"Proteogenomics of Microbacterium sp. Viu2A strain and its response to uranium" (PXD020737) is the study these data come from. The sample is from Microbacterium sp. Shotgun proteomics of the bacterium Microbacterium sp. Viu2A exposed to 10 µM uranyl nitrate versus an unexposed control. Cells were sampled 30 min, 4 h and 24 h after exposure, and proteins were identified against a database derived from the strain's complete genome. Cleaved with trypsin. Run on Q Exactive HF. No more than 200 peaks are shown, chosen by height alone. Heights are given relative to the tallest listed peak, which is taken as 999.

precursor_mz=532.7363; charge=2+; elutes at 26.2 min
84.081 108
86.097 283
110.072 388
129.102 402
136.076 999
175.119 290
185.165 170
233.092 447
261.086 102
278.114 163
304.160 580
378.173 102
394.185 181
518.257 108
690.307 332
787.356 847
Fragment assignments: 175.119 y1 +R, 304.160 y2 +E, 518.257 y4 +VD, 690.307 y6 +GD, 787.356 y7 +P, 394.185 y7^2, 278.114 b2 +YN, 261.086 b2-NH3, 136.076 imm(Y)
Top hit: YNPGDVDER, probability 0.99
PTMs: none | Formula: C44H65N13O18 | Precursor mass error: +0.9 ppm | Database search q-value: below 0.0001 | Order not fixed by the main ion series: Y1-N2, G4-D5, V6-D7